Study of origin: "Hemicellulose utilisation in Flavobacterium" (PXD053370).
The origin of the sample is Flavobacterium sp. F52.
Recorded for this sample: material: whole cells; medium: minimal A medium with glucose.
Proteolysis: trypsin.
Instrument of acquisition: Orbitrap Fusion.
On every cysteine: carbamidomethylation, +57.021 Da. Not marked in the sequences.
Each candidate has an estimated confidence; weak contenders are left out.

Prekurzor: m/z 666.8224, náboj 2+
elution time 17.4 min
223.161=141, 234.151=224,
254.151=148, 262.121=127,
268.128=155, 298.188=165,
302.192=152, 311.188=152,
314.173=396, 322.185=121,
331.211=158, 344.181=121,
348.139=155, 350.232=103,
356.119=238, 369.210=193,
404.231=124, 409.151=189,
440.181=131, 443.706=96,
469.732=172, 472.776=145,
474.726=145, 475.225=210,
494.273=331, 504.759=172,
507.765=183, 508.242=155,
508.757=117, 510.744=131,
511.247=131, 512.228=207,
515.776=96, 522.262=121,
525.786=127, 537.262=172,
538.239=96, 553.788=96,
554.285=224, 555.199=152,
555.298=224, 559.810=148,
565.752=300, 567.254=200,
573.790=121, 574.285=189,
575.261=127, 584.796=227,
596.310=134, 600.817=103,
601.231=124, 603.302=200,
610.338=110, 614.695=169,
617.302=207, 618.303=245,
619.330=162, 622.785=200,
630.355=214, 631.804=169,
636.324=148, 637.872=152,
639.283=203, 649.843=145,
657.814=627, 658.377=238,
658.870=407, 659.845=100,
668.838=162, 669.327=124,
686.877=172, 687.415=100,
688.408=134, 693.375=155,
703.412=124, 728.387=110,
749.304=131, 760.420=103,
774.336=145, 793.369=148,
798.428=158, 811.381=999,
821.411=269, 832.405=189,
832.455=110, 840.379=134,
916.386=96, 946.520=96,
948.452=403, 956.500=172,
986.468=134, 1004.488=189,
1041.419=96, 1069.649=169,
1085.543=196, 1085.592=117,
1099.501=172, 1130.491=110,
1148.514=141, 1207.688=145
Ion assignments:
512.23 → y4
811.38 → y7 +GIE
948.45 → y8 +H
474.73 → y8++
1148.51 → y10 +EA
314.17 → b3 +ALE
522.26 → b5 +AH
821.41 → b8 +GIE
1099.50 → b10 +YD
793.37 → y7-H2O
1130.49 → y10-H2O
565.75 → y10-H2O++
622.79 → y11-NH3++
494.27 → a5
657.81 → p-H2O++
Sequences that fit:
1. ALEAHGIEYDSK: 0.99
Modified residues: none
Calculated mass: 1331.6357 Da
Error: -4.1 ppm
Explained intensity: 26%
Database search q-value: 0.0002
Precursor neutral mass: 1331.630 Da